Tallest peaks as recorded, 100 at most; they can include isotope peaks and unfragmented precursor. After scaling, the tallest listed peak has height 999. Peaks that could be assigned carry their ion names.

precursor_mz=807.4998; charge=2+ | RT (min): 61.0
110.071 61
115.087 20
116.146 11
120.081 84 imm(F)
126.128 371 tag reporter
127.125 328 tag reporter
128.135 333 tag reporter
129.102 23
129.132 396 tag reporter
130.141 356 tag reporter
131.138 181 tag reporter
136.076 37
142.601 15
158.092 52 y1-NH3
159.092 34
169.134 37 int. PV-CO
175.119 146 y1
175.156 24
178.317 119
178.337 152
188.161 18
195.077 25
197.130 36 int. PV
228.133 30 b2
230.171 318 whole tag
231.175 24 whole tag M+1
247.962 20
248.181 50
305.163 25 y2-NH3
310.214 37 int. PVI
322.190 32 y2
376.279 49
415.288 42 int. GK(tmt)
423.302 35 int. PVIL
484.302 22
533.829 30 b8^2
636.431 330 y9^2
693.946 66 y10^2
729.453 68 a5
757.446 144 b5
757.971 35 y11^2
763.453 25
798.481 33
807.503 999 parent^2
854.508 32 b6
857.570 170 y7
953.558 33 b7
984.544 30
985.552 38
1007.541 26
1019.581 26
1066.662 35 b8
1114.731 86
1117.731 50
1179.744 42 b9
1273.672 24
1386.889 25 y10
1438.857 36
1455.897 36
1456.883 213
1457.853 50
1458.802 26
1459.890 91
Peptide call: VQDGK(tmt)PVILLFR (secure)
Calculated mass: 1612.9868 Da; Precursor error: -1.1 ppm; Intensity explained: 77%; Cleavages seen: 10 of 11; Protein: Aladin (AAAS, Q9NRG9); Species: Homo sapiens; Observed mass: 1612.985 Da

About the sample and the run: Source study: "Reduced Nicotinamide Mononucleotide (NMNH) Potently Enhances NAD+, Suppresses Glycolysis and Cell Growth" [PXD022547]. Sample organism: Homo sapiens. Conditions of this sample: material: cultured cells. The digest was prepared with trypsin. Instrument: Orbitrap Fusion Lumos (fragmentation by HCD).